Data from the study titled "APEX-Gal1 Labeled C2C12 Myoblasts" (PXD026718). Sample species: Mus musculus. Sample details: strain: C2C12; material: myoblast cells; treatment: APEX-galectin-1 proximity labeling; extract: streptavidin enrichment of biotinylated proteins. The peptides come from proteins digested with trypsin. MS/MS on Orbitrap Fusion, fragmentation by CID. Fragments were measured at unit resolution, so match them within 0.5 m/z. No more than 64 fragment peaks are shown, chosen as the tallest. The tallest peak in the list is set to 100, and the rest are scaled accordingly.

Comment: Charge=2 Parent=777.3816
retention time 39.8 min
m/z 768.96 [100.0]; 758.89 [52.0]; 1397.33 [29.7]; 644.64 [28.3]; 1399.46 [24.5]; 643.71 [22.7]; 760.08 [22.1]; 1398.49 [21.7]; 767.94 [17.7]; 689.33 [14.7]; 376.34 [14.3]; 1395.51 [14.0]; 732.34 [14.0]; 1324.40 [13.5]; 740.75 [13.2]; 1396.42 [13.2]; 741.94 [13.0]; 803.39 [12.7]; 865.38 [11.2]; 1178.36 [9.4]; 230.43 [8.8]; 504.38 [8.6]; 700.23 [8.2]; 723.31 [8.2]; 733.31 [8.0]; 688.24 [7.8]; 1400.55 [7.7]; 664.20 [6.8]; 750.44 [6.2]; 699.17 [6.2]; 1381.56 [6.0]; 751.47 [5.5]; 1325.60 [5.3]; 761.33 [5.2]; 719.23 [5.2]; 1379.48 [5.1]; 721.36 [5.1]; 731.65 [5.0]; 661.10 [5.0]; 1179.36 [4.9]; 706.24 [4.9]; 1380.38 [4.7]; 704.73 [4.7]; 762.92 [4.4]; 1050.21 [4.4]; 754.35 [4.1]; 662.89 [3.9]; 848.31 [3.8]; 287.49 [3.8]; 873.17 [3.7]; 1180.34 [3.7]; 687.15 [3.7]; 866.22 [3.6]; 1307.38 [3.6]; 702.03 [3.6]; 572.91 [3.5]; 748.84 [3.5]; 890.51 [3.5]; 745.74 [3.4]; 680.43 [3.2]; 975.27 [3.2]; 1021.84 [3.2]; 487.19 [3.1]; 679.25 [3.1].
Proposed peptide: (tmt)-GNC(cam)QNSC(cam)QK(tmt), 99%
Molecular formula: C55[13C]8H106N18[15N]2O21S2 | Calculated mass: 1552.7492 Da | Error: -0.4 ppm | Explained intensity: 12% | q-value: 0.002 | Protein match: Latent-transforming growth factor beta-binding protein 1 (Ltbp1, Q8CG19) | Residues: 360-368 | Taxon: Mus musculus | Observed mass: 1552.749 Da
Marked peaks: 376.34 [y1 or y4 2+] | 504.38 [y2] | 689.33 [b4] | 803.39 [b5] | 865.38 [y5] | 866.22 [y5 isotope] | 890.51 [b6] | 1178.36 [b8] | 1179.36 [b8 isotope]